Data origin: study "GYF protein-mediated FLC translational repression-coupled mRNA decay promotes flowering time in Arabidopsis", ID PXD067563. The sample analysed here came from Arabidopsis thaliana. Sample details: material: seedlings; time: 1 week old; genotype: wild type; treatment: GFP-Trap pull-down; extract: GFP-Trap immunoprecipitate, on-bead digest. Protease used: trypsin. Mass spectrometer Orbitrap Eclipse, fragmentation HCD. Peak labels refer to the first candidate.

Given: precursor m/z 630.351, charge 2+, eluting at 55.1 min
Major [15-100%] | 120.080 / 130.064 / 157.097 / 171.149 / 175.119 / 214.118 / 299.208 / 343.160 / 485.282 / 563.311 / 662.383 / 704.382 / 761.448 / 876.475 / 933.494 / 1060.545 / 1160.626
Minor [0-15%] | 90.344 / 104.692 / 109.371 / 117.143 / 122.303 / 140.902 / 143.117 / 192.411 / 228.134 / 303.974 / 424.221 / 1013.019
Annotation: 175.119 y1 +R, 563.311 y5, 662.383 y6 +V, 761.448 y7 +V, 876.475 y8 +D, 933.494 y9 +G, 1160.626 y12 +GGL, 157.097 b2 +VG, 214.118 b3 +G, 228.134 internal GGL, 343.160 internal GLGD
Best match: VGGLGDVVTSLSR
P(correct): 0.99
Also possible: none close
Cleavages seen: 9 of 12
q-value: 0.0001
Neutral mass: 1258.687 Da
Residues the ladder does not order: T9-S12